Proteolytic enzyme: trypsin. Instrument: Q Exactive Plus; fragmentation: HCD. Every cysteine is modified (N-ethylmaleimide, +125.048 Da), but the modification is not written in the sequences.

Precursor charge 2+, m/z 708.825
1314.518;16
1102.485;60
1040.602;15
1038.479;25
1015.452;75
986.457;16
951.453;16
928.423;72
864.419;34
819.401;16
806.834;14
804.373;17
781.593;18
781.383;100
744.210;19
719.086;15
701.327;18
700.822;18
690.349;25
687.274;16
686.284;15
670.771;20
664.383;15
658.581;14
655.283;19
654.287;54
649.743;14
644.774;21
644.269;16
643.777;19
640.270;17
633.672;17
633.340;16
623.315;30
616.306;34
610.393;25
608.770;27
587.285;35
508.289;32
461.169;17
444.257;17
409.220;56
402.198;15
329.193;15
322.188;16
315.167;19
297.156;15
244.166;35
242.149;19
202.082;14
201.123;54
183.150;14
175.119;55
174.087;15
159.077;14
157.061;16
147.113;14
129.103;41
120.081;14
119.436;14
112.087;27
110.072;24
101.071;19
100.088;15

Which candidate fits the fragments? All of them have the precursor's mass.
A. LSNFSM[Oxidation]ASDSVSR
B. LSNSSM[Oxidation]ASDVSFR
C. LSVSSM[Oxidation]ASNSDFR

B fits best. Matched b and y ions by option: 5 for A, 13 for B and 4 for C.

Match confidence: very high
Assignments: 112.087 is Imm-R-NH3, 120.081 is Imm-F, 159.077 is internal-AS, 174.087 is internal-SN-CO, 175.119 is y(1), 201.123 is b(2), 202.082 is internal-SN, 297.156 is b(3)-H2O, 315.167 is b(3), 322.188 is y(2), 402.198 is b(4), 409.220 is y(3), 508.289 is y(4), 608.770 is y(11) 2+, 623.315 is y(5), 781.383 is y(7), 864.419 is y(8)-CH4SO, 928.423 is y(8), 951.453 is y(9)-CH4SO, 1015.452 is y(9), 1038.479 is y(10)-CH4SO, 1102.485 is y(10)